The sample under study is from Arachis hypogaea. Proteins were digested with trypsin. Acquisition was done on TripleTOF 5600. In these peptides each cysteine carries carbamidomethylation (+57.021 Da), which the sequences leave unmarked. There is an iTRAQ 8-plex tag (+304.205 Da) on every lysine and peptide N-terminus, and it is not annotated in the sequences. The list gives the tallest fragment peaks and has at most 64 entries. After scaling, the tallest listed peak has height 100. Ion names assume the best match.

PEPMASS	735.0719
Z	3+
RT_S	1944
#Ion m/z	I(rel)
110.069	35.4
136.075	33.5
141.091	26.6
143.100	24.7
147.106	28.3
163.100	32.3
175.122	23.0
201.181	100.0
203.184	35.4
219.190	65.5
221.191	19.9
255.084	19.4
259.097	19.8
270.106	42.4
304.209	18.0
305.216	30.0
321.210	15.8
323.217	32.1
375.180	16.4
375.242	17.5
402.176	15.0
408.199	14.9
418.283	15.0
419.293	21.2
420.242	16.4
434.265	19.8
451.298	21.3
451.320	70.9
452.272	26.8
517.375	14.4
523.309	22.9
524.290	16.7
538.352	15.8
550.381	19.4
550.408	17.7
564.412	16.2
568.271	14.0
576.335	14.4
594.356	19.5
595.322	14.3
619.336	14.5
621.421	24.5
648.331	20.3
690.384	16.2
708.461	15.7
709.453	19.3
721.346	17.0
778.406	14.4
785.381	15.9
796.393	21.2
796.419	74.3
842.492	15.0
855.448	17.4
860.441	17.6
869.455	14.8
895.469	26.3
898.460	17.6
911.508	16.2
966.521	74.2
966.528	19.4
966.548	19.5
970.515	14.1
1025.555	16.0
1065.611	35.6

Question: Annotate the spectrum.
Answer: 451.320: y(1), 452.272: b(1), 523.309: b(2), 550.381: y(2), 576.335: b(3)-H2O, 594.356: b(3), 621.421: y(3), 708.461: y(4), 778.406: b(5)-H2O, 796.419: b(5), 895.469: b(6), 966.521: b(7), 1025.555: y(7)

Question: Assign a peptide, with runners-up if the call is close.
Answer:
1. FAASDVAVLDSDSAVK (99%)

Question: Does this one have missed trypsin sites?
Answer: There are none.

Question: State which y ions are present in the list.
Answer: y1, y2, y3, y4 and y7.

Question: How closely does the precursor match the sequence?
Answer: The calculated m/z comes out at 735.0737, for an error of -2.5 ppm.

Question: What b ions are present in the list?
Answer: b1, b2, b3, b5, b6 and b7.